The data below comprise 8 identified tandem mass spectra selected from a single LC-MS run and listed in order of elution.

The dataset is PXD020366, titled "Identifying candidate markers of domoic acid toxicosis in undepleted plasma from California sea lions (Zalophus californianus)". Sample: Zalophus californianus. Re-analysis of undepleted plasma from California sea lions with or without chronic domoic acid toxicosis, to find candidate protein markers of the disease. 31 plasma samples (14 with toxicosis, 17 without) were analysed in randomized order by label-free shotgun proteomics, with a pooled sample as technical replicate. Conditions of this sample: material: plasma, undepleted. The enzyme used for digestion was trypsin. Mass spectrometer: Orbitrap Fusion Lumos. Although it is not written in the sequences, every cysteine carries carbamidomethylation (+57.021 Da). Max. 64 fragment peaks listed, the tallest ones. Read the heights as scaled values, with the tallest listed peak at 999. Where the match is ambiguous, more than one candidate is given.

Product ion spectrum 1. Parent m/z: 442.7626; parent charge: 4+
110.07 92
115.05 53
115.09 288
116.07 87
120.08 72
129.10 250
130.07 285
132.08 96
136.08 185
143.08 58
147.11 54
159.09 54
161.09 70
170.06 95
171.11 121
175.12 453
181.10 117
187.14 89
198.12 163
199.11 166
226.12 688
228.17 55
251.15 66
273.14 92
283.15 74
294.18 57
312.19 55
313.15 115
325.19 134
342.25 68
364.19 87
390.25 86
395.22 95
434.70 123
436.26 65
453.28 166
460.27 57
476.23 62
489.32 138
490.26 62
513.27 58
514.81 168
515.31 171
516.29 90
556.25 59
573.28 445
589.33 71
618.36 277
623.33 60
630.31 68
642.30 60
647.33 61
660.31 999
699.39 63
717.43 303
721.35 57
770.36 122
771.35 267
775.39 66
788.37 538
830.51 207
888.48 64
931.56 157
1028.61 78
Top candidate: KVPQVSTPTLVEVSRK (confidence 0.99)
Labelled peaks:
| m/z | ion |
|---|---|
| 147.11 | y1 |
| 390.25 | y3 |
| 489.32 | y4 |
| 618.36 | y5 |
| 717.43 | y6 |
| 830.51 | y7 |
| 931.56 | y8 |
| 1028.61 | y9 |
| 514.81 | y9 2+ |
| 228.17 | b2 |
| 453.28 | b4 |
| 129.10 | y1-H2O |
| 436.26 | b4-NH3 |
| 515.31 | y9 2+ 13C |

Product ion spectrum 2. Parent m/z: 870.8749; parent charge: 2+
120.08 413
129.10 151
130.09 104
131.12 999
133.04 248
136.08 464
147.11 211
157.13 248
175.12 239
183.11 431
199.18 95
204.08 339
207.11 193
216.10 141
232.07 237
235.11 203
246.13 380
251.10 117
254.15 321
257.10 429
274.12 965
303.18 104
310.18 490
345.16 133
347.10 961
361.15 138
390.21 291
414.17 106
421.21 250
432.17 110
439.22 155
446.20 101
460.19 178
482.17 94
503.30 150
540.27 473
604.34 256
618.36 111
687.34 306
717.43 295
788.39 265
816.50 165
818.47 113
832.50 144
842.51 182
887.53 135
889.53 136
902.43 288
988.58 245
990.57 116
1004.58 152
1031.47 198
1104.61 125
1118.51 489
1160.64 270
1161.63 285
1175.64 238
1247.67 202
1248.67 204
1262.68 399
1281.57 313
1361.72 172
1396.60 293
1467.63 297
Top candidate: LCADYSENTFTEYK (confidence 0.99)
Labelled peaks:
| m/z | ion |
|---|---|
| 147.11 | y1 |
| 310.18 | y2 |
| 439.22 | y3 |
| 540.27 | y4 |
| 687.34 | y5 |
| 788.39 | y6 |
| 902.43 | y7 |
| 1031.47 | y8 |
| 1118.51 | y9 |
| 1281.57 | y10 |
| 1396.60 | y11 |
| 1467.63 | y12 |
| 274.12 | b2 |
| 345.16 | b3 |
| 460.19 | b4 |
| 129.10 | y1-H2O |
| 130.09 | y1-NH3 |
| 421.21 | y3-H2O |
| 246.13 | a2 |
| 347.10 | int(CAD) |
| 432.17 | int(SENT) |
| 120.08 | imm F |
| 133.04 | imm C(cam) |
| 136.08 | imm Y |

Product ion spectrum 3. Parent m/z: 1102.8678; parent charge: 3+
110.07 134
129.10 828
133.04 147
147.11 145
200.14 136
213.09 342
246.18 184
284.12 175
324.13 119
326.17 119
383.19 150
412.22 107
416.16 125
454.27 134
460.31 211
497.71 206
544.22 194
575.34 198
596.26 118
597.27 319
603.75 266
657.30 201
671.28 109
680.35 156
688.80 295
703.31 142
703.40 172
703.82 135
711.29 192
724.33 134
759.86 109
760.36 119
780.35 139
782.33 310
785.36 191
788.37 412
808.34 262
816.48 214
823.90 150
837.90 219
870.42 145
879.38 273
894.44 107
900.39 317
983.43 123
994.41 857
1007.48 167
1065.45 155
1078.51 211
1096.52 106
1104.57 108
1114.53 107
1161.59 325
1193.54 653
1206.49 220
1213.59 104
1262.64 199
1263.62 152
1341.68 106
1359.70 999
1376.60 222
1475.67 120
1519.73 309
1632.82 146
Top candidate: KAPDAGGCLHADPDLGVLCPTGCQLQDTLVK (confidence 0.99)
Labelled peaks:
| m/z | ion |
|---|---|
| 147.11 | y1 |
| 246.18 | y2 |
| 460.31 | y4 |
| 575.34 | y5 |
| 703.40 | y6 |
| 816.48 | y7 |
| 1104.57 | y9 |
| 1161.59 | y10 |
| 1262.64 | y11 |
| 1359.70 | y12 |
| 680.35 | y12 2+ |
| 1519.73 | y13 |
| 760.36 | y13 2+ |
| 1632.82 | y14 |
| 200.14 | b2 |
| 412.22 | b4 |
| 870.42 | b9 |
| 1007.48 | b10 |
| 1078.51 | b11 |
| 1193.54 | b12 |
| 597.27 | b12 2+ |
| 759.86 | b15 2+ |
| 788.37 | b16 2+ |
| 837.90 | b17 2+ |
| 894.44 | b18 2+ |
| 129.10 | y1-H2O |
| 1341.68 | y12-H2O |
| 213.09 | int(PD) |
| 284.12 | int(APD) |
| 324.13 | int(HAD) |
| 326.17 | int(PDL) |
| 383.19 | int(PDLG) |
| 416.16 | int(CPTG) |
| 544.22 | int(PTGCQ) |
| 657.30 | int(PTGCQL) |
| 110.07 | imm H |
| 133.04 | imm C(cam) |

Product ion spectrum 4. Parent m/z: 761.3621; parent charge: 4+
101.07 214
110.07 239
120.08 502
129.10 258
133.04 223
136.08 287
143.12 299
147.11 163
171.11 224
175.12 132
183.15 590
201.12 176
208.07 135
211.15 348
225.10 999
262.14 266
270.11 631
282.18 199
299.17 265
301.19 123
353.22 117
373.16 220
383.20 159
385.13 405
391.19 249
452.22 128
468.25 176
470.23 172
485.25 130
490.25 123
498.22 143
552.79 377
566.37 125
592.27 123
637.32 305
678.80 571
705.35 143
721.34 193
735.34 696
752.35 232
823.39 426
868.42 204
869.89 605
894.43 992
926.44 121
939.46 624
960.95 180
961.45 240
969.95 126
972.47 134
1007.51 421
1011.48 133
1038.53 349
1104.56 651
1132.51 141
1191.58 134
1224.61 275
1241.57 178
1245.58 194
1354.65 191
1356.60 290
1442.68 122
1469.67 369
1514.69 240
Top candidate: SHCLTEVERDELPGDLSPLAADFVEDK (confidence 0.99)
Labelled peaks:
| m/z | ion |
|---|---|
| 147.11 | y1 |
| 262.14 | y2 |
| 391.19 | y3 |
| 490.25 | y4 |
| 637.32 | y5 |
| 752.35 | y6 |
| 823.39 | y7 |
| 894.43 | y8 |
| 1007.51 | y9 |
| 1104.56 | y10 |
| 552.79 | y10 2+ |
| 225.10 | b2 |
| 385.13 | b3 |
| 498.22 | b4 |
| 1356.60 | b11 |
| 678.80 | b11 2+ |
| 1469.67 | b12 |
| 735.34 | b12 2+ |
| 869.89 | b15 2+ |
| 926.44 | b16 2+ |
| 969.95 | b17 2+ |
| 129.10 | y1-H2O |
| 960.95 | b17-H2O 2+ |
| 183.15 | int(LP-CO) |
| 201.12 | int(LS) |
| 211.15 | int(LP) |
| 270.11 | int(PGD) |
| 282.18 | int(PLA) |
| 353.22 | int(PLAA) |
| 383.20 | int(LPGD) |
| 468.25 | int(PLAAD) |
| 470.23 | int(PGDLS) |
| 110.07 | imm H |
| 120.08 | imm F |
| 133.04 | imm C(cam) |
| 961.45 | b17-H2O 2+ 13C |

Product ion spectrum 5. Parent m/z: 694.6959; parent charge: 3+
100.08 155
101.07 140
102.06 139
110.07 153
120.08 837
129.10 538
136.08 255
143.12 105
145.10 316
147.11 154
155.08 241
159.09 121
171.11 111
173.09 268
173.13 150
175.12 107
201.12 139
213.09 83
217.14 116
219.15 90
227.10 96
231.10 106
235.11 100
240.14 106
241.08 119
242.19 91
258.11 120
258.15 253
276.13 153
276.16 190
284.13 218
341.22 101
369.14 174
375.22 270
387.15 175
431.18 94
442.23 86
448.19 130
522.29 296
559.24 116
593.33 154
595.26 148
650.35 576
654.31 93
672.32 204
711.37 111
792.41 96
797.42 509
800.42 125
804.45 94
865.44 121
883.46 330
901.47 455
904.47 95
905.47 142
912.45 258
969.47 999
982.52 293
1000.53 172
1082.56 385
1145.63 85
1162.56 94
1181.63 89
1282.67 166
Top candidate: ATEEQLKTVIGDFGAFVEK (confidence 0.99)
Labelled peaks:
| m/z | ion |
|---|---|
| 147.11 | y1 |
| 276.16 | y2 |
| 375.22 | y3 |
| 522.29 | y4 |
| 593.33 | y5 |
| 650.35 | y6 |
| 797.42 | y7 |
| 912.45 | y8 |
| 969.47 | y9 |
| 1082.56 | y10 |
| 1181.63 | y11 |
| 1282.67 | y12 |
| 173.09 | b2 |
| 431.18 | b4 |
| 559.24 | b5 |
| 672.32 | b6 |
| 800.42 | b7 |
| 901.47 | b8 |
| 1000.53 | b9 |
| 129.10 | y1-H2O |
| 258.15 | y2-H2O |
| 155.08 | b2-H2O |
| 284.13 | b3-H2O |
| 654.31 | b6-H2O |
| 883.46 | b8-H2O |
| 442.23 | b8-H2O 2+ |
| 982.52 | b9-H2O |
| 145.10 | a2 |
| 143.12 | int(IG-CO) |
| 171.11 | int(IG) |
| 173.13 | int(TV-CO) |
| 201.12 | int(TV) |
| 213.09 | int(TE-H2O) |
| 231.10 | int(TE) |
| 242.19 | int(LK) |
| 258.11 | int(EQ) |
| 276.13 | int(FGA) |
| 369.14 | int(EEQ-H2O) |
| 387.15 | int(EEQ) |
| 101.07 | imm Q |
| 102.06 | imm E |
| 120.08 | imm F |

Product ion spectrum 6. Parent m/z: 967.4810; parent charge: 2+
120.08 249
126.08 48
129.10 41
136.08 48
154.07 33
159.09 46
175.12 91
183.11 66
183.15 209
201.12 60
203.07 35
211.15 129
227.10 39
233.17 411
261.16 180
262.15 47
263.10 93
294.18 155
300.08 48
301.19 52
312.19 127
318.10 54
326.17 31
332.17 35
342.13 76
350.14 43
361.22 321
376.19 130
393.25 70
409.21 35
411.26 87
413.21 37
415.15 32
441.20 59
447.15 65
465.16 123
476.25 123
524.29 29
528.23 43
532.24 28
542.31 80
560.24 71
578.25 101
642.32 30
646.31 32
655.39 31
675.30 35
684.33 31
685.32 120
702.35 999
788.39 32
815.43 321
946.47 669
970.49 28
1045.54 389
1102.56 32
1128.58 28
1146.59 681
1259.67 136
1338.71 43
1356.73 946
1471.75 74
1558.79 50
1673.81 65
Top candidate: LFDSDPITVMIPEDVSR (confidence 0.99)
Labelled peaks:
| m/z | ion |
|---|---|
| 175.12 | y1 |
| 262.15 | y2 |
| 361.22 | y3 |
| 476.25 | y4 |
| 702.35 | y6 |
| 815.43 | y7 |
| 946.47 | y8 |
| 1045.54 | y9 |
| 1146.59 | y10 |
| 1259.67 | y11 |
| 1356.73 | y12 |
| 1471.75 | y13 |
| 1558.79 | y14 |
| 1673.81 | y15 |
| 261.16 | b2 |
| 376.19 | b3 |
| 578.25 | b5 |
| 675.30 | b6 |
| 788.39 | b7 |
| 684.33 | y6-H2O |
| 685.32 | y6-NH3 |
| 1128.58 | y10-H2O |
| 1338.71 | y12-H2O |
| 560.24 | b5-H2O |
| 970.49 | b9-H2O |
| 233.17 | a2 |
| 183.11 | int(TV-H2O) |
| 183.15 | int(PI-CO) |
| 201.12 | int(TV) |
| 203.07 | int(DS) |
| 211.15 | int(PI) |
| 227.10 | int(PE) |
| 263.10 | int(FD) |
| 294.18 | int(PIT-H2O) |
| 300.08 | int(DSD-H2O) |
| 312.19 | int(PIT) |
| 318.10 | int(DSD) |
| 326.17 | int(DPI) |
| 332.17 | int(TVM) |
| 342.13 | int(PED) |
| 350.14 | int(FDS) |
| 411.26 | int(PITV) |
| 413.21 | int(SDPI) |
| 415.15 | int(DSDP) |
| 441.20 | int(PEDV) |
| 465.16 | int(FDSD) |
| 528.23 | int(PEDVS) |
| 542.31 | int(PITVM) |
| 655.39 | int(PITVMI) |
| 120.08 | imm F |

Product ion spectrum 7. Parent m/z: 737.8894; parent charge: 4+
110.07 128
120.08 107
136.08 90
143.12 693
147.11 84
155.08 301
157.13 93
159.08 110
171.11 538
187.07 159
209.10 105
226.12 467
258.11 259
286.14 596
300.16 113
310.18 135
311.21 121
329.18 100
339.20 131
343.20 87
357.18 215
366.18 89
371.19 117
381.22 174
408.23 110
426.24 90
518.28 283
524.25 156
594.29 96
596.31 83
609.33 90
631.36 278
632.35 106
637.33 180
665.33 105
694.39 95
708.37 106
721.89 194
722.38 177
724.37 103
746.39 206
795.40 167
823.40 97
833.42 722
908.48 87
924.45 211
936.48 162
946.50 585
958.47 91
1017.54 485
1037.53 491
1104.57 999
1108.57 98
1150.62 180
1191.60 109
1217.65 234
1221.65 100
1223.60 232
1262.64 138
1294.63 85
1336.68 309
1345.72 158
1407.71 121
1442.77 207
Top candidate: VADALTTAVAHIDDLPGALSALSDLHAYK (confidence 0.99)
Labelled peaks:
| m/z | ion |
|---|---|
| 147.11 | y1 |
| 310.18 | y2 |
| 381.22 | y3 |
| 518.28 | y4 |
| 631.36 | y5 |
| 746.39 | y6 |
| 833.42 | y7 |
| 946.50 | y8 |
| 1017.54 | y9 |
| 1104.57 | y10 |
| 1217.65 | y11 |
| 609.33 | y11 2+ |
| 1345.72 | y13 |
| 1442.77 | y14 |
| 721.89 | y14 2+ |
| 171.11 | b2 |
| 286.14 | b3 |
| 357.18 | b4 |
| 143.12 | a2 |
| 329.18 | a4 |
| 155.08 | int(PG) |
| 159.08 | int(SA) |
| 187.07 | int(AD) |
| 209.10 | int(AH) |
| 226.12 | int(PGA) |
| 258.11 | int(ADA) |
| 300.16 | int(DAL) |
| 339.20 | int(LPGA) |
| 343.20 | int(TAVA) |
| 366.18 | int(HID) |
| 371.19 | int(ADAL) |
| 426.24 | int(PGALS) |
| 110.07 | imm H |
| 136.08 | imm Y |

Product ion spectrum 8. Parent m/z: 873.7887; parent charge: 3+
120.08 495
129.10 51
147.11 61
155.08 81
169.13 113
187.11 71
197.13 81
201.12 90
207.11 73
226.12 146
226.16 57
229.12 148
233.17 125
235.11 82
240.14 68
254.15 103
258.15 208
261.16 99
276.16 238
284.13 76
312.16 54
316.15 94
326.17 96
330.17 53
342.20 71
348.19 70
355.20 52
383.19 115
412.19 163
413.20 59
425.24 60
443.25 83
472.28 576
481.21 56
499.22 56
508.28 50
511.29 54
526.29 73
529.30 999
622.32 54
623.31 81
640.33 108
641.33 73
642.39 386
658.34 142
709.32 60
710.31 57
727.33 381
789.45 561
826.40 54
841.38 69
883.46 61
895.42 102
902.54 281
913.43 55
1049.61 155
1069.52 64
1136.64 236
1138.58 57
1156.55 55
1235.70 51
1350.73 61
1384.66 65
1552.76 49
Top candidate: LDLTTNPQGESLDVSFLFLGPVEK (confidence 0.99)
Labelled peaks:
| m/z | ion |
|---|---|
| 147.11 | y1 |
| 276.16 | y2 |
| 472.28 | y4 |
| 529.30 | y5 |
| 642.39 | y6 |
| 789.45 | y7 |
| 902.54 | y8 |
| 1049.61 | y9 |
| 1136.64 | y10 |
| 1235.70 | y11 |
| 1350.73 | y12 |
| 229.12 | b2 |
| 342.20 | b3 |
| 443.25 | b4 |
| 658.34 | b6 |
| 883.46 | b8 |
| 1069.52 | b10 |
| 1156.55 | b11 |
| 1384.66 | b13 |
| 129.10 | y1-H2O |
| 258.15 | y2-H2O |
| 511.29 | y5-H2O |
| 425.24 | b4-H2O |
| 526.29 | b5-H2O |
| 640.33 | b6-H2O |
| 1552.76 | b15-H2O |
| 201.12 | a2 |
| 155.08 | int(GP) |
| 169.13 | int(PV-CO) |
| 187.11 | int(VS) |
| 197.13 | int(PV) |
| 207.11 | int(SF-CO) |
| 226.12 | int(PQ) |
| 233.17 | int(FL-CO) |
| 235.11 | int(SF) |
| 254.15 | int(GPV) |
| 261.16 | int(FL) |
| 316.15 | int(SLD) |
| 326.17 | int(PVE) |
| 348.19 | int(SFL) |
| 383.19 | int(GPVE) |
| 412.19 | int(PQGE) |
| 499.22 | int(PQGES) |
| 120.08 | imm F |